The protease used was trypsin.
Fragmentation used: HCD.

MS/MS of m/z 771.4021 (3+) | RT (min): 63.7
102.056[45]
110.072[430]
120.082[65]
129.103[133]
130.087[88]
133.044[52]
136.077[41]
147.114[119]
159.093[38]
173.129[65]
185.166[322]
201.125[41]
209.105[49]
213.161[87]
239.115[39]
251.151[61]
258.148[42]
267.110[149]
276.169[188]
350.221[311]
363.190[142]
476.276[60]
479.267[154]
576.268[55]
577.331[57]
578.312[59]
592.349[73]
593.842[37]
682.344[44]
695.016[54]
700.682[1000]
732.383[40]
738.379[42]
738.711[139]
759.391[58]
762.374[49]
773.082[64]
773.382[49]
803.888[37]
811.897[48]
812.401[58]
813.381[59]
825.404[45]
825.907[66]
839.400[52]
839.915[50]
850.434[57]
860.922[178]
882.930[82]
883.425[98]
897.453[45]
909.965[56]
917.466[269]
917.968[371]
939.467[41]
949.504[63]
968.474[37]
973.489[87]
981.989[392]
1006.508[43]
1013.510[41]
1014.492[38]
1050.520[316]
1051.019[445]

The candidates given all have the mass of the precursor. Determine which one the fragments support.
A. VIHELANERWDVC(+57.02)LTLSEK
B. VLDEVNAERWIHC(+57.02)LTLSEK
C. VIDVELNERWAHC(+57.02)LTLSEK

The answer is A. For the b and y ions, the match counts are 16 for A, 7 for B and 7 for C.

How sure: 0.99
Annotation: y1 +K (147.114) | y3 +SE (363.190) | y4 +L (476.276) | y7 +C(+57.02)LT (850.434) | y8 +V (949.504) | y13^2 (825.404) | y14^2 +A (860.922) | y15^2 +L (917.466) | y16^2 +E (981.989) | y17^2 +H (1050.520) | y17^3 (700.682) | y18^3 +I (738.379) | b2 +VI (213.161) | b3 +H (350.221) | b4 +E (479.267) | b5 +L (592.349) | b11^2 (682.344) | b13^2 +VC(+57.02) (811.897) | y1-18 (129.103) | y1-17 (130.087) | y2-18 (258.148) | b15-18^2 (909.965) | a2 (185.166) | internal LS-28 (173.129) | internal LS (201.125) | internal HE-28 (239.115) | internal IH (251.151) | internal HE (267.110) | immonium E (102.056) | immonium H (110.072) | immonium C(cam) (133.044) | immonium W (159.093) | b13^2 13C (812.401) | y13^2 13C (825.907) | y15^2 13C (917.968) | y17^2 13C (1051.019)